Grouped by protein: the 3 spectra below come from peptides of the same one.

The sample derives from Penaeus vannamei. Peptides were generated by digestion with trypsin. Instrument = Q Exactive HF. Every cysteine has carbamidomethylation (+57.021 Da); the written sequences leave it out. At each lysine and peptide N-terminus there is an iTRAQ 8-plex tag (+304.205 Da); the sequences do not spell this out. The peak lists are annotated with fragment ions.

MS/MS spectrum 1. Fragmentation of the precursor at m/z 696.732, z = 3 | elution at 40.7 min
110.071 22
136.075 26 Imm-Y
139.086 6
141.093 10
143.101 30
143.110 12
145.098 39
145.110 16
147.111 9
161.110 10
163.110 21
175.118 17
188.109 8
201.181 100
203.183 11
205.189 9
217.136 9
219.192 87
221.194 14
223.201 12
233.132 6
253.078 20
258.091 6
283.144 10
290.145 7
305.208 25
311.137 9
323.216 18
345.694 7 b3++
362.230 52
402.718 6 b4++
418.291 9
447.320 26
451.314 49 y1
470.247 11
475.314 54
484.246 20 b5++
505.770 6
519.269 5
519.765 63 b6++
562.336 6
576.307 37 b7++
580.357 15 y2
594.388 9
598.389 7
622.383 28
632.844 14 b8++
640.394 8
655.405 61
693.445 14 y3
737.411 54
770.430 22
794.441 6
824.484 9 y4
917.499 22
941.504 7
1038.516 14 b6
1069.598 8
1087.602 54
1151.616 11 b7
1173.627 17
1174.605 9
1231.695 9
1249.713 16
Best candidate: RNDNYAIIMIEK (very strong)

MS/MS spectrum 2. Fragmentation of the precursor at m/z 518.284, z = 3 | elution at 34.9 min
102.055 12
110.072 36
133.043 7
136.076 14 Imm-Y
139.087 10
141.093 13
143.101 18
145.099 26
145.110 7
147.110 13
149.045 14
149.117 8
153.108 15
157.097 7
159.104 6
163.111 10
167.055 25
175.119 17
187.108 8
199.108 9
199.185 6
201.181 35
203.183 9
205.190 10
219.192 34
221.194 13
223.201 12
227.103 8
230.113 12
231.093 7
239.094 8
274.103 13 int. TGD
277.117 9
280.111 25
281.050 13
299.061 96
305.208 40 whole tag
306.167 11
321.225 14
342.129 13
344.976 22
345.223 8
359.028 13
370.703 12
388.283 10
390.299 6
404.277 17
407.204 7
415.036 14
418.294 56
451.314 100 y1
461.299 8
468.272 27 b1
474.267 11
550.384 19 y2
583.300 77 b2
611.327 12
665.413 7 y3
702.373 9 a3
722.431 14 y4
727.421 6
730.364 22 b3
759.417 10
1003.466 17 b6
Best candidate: YDFTGDVK (very strong)

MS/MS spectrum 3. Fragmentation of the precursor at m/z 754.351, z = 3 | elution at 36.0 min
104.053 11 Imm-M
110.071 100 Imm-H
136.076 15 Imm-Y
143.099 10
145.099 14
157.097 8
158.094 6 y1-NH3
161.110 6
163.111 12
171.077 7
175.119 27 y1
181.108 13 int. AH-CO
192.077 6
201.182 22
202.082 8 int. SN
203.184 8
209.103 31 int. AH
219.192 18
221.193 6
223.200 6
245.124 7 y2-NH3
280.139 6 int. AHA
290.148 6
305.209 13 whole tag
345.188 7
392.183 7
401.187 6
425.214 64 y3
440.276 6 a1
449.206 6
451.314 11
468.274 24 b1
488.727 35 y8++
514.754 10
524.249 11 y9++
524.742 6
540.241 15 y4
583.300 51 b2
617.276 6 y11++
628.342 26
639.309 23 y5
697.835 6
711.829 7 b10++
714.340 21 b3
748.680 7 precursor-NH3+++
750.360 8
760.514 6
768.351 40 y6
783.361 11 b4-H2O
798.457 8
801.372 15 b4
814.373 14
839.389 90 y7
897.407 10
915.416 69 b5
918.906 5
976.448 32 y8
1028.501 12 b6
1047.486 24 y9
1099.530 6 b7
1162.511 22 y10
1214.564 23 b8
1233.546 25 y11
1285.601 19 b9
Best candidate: YDMSNIADAHAEVDYSR (very strong)

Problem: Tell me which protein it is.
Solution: Beta-1,3-glucan binding protein (C7M84_011250, A0A423T1V1).